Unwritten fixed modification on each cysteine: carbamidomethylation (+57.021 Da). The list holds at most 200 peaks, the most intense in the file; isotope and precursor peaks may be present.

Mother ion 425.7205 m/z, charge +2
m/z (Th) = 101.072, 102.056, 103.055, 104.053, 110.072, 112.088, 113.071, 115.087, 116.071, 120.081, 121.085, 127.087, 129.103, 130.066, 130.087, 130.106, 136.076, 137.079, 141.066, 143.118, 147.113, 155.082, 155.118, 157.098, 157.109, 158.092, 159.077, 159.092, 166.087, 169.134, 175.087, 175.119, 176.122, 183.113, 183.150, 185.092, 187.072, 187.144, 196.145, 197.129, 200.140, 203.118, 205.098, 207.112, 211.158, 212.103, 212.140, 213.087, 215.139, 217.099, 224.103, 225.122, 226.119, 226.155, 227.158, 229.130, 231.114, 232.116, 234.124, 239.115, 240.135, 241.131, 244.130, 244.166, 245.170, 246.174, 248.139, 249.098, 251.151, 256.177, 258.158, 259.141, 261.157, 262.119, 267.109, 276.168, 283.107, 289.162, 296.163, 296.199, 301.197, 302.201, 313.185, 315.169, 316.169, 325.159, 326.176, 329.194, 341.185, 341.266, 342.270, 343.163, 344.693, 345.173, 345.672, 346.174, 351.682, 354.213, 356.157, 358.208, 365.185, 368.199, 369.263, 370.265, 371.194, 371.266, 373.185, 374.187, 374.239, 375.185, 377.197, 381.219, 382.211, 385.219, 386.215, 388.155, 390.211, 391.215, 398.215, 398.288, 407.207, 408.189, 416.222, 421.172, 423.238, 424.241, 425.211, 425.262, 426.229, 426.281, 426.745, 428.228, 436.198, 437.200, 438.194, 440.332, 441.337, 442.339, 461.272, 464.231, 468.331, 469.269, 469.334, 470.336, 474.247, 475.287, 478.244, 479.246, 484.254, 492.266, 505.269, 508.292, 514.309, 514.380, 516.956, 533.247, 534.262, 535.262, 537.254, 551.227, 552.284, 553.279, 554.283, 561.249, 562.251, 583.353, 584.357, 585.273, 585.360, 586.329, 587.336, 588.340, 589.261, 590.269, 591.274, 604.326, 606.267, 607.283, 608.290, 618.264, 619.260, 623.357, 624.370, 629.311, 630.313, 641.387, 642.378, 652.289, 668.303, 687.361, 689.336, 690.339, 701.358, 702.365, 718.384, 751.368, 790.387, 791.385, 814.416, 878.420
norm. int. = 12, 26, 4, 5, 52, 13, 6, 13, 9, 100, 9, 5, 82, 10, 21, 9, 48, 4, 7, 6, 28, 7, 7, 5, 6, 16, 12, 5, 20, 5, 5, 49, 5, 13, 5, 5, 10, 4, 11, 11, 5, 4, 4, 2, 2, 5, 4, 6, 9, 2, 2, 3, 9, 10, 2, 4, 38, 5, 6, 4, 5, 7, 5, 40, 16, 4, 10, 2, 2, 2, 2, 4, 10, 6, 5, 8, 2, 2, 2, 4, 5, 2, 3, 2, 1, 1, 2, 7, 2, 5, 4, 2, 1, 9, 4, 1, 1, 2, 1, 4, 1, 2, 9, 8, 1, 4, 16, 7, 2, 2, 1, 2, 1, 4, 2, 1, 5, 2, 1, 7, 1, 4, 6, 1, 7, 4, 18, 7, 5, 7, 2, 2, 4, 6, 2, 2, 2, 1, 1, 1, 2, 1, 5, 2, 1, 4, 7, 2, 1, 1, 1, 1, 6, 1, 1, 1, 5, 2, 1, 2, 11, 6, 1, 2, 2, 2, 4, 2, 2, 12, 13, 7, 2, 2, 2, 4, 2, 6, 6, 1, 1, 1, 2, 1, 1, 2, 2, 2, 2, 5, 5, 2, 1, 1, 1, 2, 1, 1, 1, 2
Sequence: VM[+15.9949]ETLNK
Match probability: 90%
Molecular formula: C35H63N9O13S | Theoretical neutral mass: 849.4266 Da | Precursor mass error: -0.2 ppm | Matched intensity: 17% | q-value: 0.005 | Species: Neurospora crassa | Order not fixed by the main ion series: none
Annotated peaks: imm(E) 102.056, imm(M) 104.053, y1-H2O 129.103, y1-NH3 130.087, y1-H2O iso1 130.106, y1 147.113, b2-CH4SO 183.113, y2-NH3 244.130, y2 261.157, y3 374.239, y4 475.287, y5-H2O 586.329, y5 604.326, y6 751.368

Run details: organism=Neurospora crassa. Conditions of this sample: strain: FGSC 2489; genotype: wild type; medium: Vogel's salts, pre-grown on 2% sucrose; treatment: D-xylose; dose: 2 mM; time: 2 minute. Proteins were cut into peptides with trypsin. Instrument used: Q Exactive.